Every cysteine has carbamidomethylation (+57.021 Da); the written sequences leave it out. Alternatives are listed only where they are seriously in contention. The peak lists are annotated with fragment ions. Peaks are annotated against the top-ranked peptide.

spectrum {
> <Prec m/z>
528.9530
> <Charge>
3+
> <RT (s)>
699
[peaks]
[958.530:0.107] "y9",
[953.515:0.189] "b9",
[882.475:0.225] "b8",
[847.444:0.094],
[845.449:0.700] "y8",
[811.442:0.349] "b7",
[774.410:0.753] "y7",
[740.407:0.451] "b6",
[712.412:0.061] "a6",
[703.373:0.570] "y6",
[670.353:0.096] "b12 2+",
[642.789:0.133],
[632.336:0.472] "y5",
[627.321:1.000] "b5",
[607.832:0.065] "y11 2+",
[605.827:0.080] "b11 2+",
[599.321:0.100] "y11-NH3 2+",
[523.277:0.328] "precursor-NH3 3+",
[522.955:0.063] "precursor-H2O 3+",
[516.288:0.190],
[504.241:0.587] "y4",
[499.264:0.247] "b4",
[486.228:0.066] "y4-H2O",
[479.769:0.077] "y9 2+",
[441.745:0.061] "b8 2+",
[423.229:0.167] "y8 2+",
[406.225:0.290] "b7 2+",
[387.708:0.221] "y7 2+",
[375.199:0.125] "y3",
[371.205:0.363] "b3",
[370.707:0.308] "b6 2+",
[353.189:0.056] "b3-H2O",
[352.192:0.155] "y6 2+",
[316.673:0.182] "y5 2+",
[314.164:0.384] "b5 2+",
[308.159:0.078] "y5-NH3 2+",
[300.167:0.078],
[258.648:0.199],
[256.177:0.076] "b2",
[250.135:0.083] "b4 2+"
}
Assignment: RVDQQLAAAKEEAR (99%)
Modified residues: none; Molecular formula: C65H113N23O23; Explained intensity: 93%; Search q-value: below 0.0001; Protein's organism: Myxococcus xanthus; Neutral mass: 1583.837 Da

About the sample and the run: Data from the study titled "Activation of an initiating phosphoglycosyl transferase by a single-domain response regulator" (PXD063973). The sample originates from Myxococcus xanthus DK 1622. Experimental condition: strain: DK1622 background; material: cells. The peptides come from proteins digested with trypsin. Fragmentation: HCD; instrument: Orbitrap Exploris 480.